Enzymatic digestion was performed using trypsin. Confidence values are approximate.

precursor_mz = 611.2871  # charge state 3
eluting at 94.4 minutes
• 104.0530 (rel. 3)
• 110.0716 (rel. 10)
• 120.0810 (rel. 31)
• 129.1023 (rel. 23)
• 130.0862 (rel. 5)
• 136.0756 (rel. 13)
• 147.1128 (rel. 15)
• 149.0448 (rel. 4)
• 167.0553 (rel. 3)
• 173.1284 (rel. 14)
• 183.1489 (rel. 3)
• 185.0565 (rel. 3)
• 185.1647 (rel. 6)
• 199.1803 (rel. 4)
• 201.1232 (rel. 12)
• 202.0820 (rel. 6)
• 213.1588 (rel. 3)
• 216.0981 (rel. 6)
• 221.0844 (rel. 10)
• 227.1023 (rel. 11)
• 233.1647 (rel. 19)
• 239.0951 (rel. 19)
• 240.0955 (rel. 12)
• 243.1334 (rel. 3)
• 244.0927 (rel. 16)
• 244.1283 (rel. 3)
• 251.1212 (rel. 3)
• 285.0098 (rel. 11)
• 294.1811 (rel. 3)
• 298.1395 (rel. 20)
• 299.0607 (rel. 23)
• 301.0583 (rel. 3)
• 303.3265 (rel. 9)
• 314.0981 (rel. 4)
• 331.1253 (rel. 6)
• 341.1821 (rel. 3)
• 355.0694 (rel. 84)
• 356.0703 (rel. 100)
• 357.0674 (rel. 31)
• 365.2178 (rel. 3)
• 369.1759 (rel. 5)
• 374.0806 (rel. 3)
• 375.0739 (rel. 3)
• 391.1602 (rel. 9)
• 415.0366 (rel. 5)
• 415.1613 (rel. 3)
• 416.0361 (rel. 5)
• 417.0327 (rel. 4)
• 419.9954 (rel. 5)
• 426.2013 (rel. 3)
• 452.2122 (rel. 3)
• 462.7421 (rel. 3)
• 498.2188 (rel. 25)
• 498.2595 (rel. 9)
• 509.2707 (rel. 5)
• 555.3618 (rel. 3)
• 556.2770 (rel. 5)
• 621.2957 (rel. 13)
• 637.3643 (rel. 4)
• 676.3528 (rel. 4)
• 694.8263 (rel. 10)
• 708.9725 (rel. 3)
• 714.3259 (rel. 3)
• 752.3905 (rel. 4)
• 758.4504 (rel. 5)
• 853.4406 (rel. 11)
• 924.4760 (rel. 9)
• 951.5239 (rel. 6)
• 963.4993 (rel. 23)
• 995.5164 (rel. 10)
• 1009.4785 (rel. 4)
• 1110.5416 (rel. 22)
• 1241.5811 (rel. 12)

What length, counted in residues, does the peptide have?
17 residues.

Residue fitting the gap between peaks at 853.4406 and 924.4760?
The residue mass of alanine (A) is 71.0371, which matches the gap of 71.0354.

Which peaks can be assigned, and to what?
y1 +K	147.1128
y2 +F	294.1811
y3 +A	365.2178
y5 +GS	509.2707
y6 +K	637.3643
y7 +D	752.3905
y8 +T	853.4406
y9 +A	924.4760
y9++	462.7421
y10 +A	995.5164
y10++	498.2595
y11 +D	1110.5416
y12 +M	1241.5811
y12++	621.2957
y13++ +F	694.8263
b2 +LS	201.1232
y1-H2O	129.1023
y1-NH3	130.0862
b3-NH3	298.1395
b4-H2O	426.2013
a2	173.1284
int(GSA)	216.0981
int(AAT)	244.1283
int(SNE)	331.1253
int(NEF)	391.1602
immonium M	104.0530
immonium F	120.0810

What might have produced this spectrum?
{"LSNEFMDAATDKGSAFK": "99%"}

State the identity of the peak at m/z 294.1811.
For m/z 294.1811, the assignment is y2: the last 2 residues (FK), charge 1+.

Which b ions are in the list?
b2.

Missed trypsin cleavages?
The sequence shows 1: after K12.

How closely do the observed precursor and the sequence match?
Calculated m/z: 611.2892; error: -3.5 ppm.